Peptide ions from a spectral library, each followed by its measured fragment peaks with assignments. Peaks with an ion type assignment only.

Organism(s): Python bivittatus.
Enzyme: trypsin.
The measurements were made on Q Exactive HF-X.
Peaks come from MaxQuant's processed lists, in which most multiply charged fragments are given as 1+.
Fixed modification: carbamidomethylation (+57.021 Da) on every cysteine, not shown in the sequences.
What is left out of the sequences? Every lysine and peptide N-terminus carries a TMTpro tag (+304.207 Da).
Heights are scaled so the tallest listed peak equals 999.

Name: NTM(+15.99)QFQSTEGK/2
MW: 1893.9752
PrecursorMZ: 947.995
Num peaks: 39
305.214 177 whole tag
391.263 68 a1
419.257 321 b1
451.320 192 y1
492.310 93 a2
508.341 481 y2
520.305 188 b2
603.342 112 b3-CH4SO
619.370 54 y3-H2O
637.384 198 y3
667.340 106 b3
731.400 205 b4-CH4SO
738.431 218 y4
767.405 29 a4
795.398 128 b4
825.463 406 y5
878.470 187 b5-CH4SO
914.472 36 a5
935.512 31 y6-H2O
936.497 78 y6-NH3
942.467 110 b5
953.522 196 y6
1006.528 179 b6-CH4SO
1070.525 133 b6
1093.559 78 b7-CH4SO
1100.590 225 y7
1157.558 44 b7
1194.607 48 b8-CH4SO
1211.627 38 y8-NH3
1228.649 98 y8
1258.608 35 b8
1311.686 79 y9-CH4SO
1323.649 118 b9-CH4SO
1380.671 41 b10-CH4SO
1387.647 58 b9
1412.734 93 y10-CH4SO
1444.675 27 b10
1476.730 30 y10
1894.982 999 precursor
Probability correct: 0.99

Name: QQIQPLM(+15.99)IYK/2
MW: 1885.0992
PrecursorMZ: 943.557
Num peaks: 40
136.076 34 Imm-Y
183.149 25 int PL-CO
211.144 22 int PL
242.150 16 int QI
305.214 220 whole tag
358.179 78 int PLM(+15.99)
405.278 82 a1
433.273 464 b1
451.320 536 y1
471.264 27 int PLM(+15.99)I
533.337 89 a2
561.332 568 b2
614.383 414 y2
646.421 176 a3
674.415 536 b3
727.468 204 y3
774.479 153 a4
785.449 35 b4-NH3
802.474 999 b4
810.505 187 y4-CH4SO
874.504 64 y4
899.529 31 b5
923.588 36 y5-CH4SO
984.614 49 a6
1012.611 183 b6
1020.641 764 y6-CH4SO
1084.639 337 y6
1095.648 94 b7-CH4SO
1148.699 109 y7-CH4SO
1159.648 61 b7
1195.672 67 y7-NH3
1208.731 84 b8-CH4SO
1212.701 52 y7
1261.786 63 y8-CH4SO
1272.728 46 b8
1325.782 26 y8
1371.803 63 b9-CH4SO
1389.839 40 y9-CH4SO
1435.803 36 b9
1886.111 353 precursor
Probability correct: 0.99